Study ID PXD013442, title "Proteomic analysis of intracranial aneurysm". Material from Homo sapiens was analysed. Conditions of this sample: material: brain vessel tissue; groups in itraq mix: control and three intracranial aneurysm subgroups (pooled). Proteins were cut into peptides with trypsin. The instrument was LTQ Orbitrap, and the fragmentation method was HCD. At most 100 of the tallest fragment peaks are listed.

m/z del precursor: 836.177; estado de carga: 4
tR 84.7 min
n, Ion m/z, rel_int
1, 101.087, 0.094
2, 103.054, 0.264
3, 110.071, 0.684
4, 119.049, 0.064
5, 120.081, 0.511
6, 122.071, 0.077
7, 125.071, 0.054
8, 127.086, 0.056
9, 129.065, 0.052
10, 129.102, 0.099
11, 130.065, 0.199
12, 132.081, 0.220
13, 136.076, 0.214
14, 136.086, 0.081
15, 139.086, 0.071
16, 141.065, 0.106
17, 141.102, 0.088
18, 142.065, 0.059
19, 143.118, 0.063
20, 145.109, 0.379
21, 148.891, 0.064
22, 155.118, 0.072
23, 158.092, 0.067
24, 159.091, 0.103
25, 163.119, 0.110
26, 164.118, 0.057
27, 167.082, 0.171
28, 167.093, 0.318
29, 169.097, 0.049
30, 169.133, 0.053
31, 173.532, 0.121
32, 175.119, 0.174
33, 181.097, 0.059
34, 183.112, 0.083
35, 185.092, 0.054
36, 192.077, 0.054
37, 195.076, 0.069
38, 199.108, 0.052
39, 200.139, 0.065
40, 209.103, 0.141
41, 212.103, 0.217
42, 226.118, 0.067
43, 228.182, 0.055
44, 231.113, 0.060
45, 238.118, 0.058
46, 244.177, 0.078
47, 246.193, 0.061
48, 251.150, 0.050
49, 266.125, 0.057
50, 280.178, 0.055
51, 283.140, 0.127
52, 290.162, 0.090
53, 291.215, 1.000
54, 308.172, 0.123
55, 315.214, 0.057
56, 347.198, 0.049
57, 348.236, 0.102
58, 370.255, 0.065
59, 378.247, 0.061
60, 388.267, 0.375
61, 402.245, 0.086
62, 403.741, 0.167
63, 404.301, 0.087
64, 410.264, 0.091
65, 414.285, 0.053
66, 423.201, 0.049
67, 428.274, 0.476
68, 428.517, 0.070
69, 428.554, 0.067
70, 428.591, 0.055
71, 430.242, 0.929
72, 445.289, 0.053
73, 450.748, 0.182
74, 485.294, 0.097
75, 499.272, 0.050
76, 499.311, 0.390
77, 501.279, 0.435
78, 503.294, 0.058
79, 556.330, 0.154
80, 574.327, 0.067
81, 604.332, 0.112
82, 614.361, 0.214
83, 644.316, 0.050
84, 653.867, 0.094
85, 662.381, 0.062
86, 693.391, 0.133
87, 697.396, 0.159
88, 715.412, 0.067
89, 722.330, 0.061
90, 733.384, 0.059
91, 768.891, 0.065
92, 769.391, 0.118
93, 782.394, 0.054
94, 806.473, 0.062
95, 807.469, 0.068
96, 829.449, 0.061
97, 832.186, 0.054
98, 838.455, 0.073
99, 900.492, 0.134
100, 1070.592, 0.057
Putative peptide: [+144.1021]-VADALTNAVAHVDDMPNALSALSDLH[+57.0215]AHK[+144.1021], probability 70%; something unlisted, probability 30%
Neutral mass: 3340.679 Da
Annotation: Imm-H = 110.071, whole tag = 145.109, int. AH = 209.103, int. PN = 212.103, b1 = 244.177, int. H[+57.0215]A = 266.125, int. LH[+57.0215]-CO = 280.178, int. PNA = 283.140, y1 = 291.215, int. LH[+57.0215] = 308.172, b2 = 315.214, y4^2 = 347.198, a3 = 402.245, y5^2 = 403.741, y2-H2O = 410.264, int. DLH[+57.0215] = 423.201, y2 = 428.274, b3 = 430.242, y3 = 499.311, b4 = 501.279, b11^2 = 604.332, b5 = 614.361, b12^2 = 653.867, y4 = 693.391, b6-H2O = 697.396, b6 = 715.412, b14^2 = 768.891, b14^2 13C = 769.391, y5 = 806.473, b7 = 829.449, b8 = 900.492, b10 = 1070.592